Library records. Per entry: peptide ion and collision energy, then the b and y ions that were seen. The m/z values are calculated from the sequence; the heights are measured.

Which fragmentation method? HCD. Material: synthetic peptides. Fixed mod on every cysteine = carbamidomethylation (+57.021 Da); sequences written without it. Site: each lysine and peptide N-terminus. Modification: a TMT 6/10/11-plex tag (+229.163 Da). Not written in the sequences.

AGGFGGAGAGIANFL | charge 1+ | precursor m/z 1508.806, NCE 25
301.207 8 b1
358.229 5 b2
415.250 6 b3
464.250 2 y4
562.319 26 b4
619.340 18 b5
634.356 3 y6
676.362 19 b6
705.393 2 y7
747.399 60 b7
762.414 5 y8
804.420 27 b8
833.452 3 y9
875.457 66 b9
890.473 3 y10
932.479 42 b10
947.495 9 y11
1045.563 100 b11
1094.563 3 y12
1116.600 67 b12
1151.584 4 y13
1208.606 18 y14
1230.643 60 b13
1377.711 60 b14

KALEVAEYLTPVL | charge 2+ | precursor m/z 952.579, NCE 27
231.170 5 y2
328.223 89 y3
429.271 22 y4
535.852 5 b6²⁺
587.428 2 b1
600.374 25 b7²⁺
681.905 49 b8²⁺
738.447 62 b9²⁺
788.971 100 b10²⁺
837.498 1 b11²⁺
887.032 8 b12²⁺
900.592 2 b4
999.660 3 b5
1070.697 3 b6
1199.740 5 b7
1362.803 4 b8
1475.887 6 b9
1576.935 8 b10

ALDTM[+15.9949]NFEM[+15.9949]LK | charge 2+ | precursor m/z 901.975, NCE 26
301.207 33 b1
376.276 50 y1
414.291 33 b2
529.318 100 b3
1274.632 33 y8

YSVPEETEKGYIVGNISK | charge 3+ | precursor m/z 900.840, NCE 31
376.276 23 y1
393.234 17 b1
463.308 22 y2
480.266 19 b2
576.392 6 y3
579.334 53 b3
690.435 8 y4
747.456 39 y5
761.414 18 b9²⁺
768.979 26 y10²⁺
789.924 9 b10²⁺
805.429 8 b5
846.525 27 y6
871.456 42 b11²⁺
884.024 18 y12²⁺
927.998 37 b12²⁺
934.472 9 b6
948.546 11 y13²⁺
959.609 17 y7
977.532 40 b13²⁺
1006.043 10 b14²⁺
1061.593 100 y15²⁺
1063.065 13 b15²⁺
1111.128 14 y16²⁺
1119.607 11 b16²⁺
1154.644 28 y17²⁺
1164.562 11 b8
1179.693 15 y9

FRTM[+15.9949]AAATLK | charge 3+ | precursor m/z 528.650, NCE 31
245.184 5 y2²⁺
267.173 11 b2²⁺
295.707 10 y3²⁺
317.697 6 b3²⁺
331.226 4 y4²⁺
376.276 100 y1
377.239 4 b1
391.215 13 b4²⁺
426.734 11 b5²⁺
462.252 23 b6²⁺
489.360 74 y2
497.771 24 b7²⁺
548.295 19 b8²⁺
590.407 82 y3
604.355 4 y9²⁺
604.837 13 b9²⁺
661.445 72 y4
732.482 36 y5
803.519 15 y6
923.497 3 b6
994.534 3 b7
1095.582 4 b8
1207.703 3 y9
1208.666 5 b9

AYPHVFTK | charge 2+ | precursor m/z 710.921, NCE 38
301.207 95 b1
349.695 5 b4²⁺
376.276 41 y1
430.763 14 y5²⁺
464.271 100 b2
477.323 39 y2
479.290 12 y6²⁺
560.821 3 y7²⁺
561.323 8 b3
624.392 86 y3
698.382 34 b4
723.460 53 y4
797.451 21 b5
860.519 22 y5
944.519 8 b6
957.572 80 y6
1045.567 5 b7
1120.635 10 y7

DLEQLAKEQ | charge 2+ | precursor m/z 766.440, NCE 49
147.076 2 y1
345.197 100 b1
458.281 19 b2
587.324 32 b3
633.377 2 y3
704.414 2 y4
715.382 20 b4
828.466 4 b5
899.504 2 b6

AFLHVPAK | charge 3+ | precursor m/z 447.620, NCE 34
272.686 27 y3²⁺
301.207 4 b1
349.713 44 b4²⁺
376.276 26 y1
399.247 2 b5²⁺
447.313 25 y2
448.276 18 b2
544.366 88 y3
561.360 100 b3
643.434 4 y4
698.419 20 b4
797.487 3 b5

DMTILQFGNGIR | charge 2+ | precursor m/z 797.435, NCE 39
175.119 85 y1
288.203 7 y2
345.197 100 b1
459.267 8 y4
476.238 44 b2
516.289 16 y5
577.285 86 b3
663.357 27 y6
690.369 83 b4
791.416 24 y7
803.453 53 b5
904.500 37 y8
931.512 38 b6
1017.584 23 y9
1078.580 8 b7
1118.632 26 y10
1249.672 40 y11
1419.750 7 b11

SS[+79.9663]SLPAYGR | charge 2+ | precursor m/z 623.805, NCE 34
175.119 44 y1
232.140 16 y2
317.202 23 b1
395.204 8 y3
466.241 4 y4
484.201 14 b2
563.294 100 y5
571.233 8 b3
676.378 15 y6
684.317 34 b4
763.410 52 y7
852.407 13 b6
1015.470 5 b7
1072.491 3 b8

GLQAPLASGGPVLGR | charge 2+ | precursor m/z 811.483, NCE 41
175.119 28 y1
232.140 9 y2
287.192 59 b1
328.198 11 y7²⁺
345.224 9 y3
400.276 56 b2
444.293 1 y4
528.334 100 b3
541.346 9 y5
598.367 12 y6
599.371 65 b4
655.389 12 y7
696.424 6 b5
742.421 13 y8
809.508 17 b6
813.458 14 y9
880.545 10 b7
926.542 7 y10
967.577 4 b8
1023.595 49 y11
1024.599 21 b9
1081.620 21 b10
1094.632 19 y12
1222.690 9 y13
1277.741 1 b12
1335.774 4 y14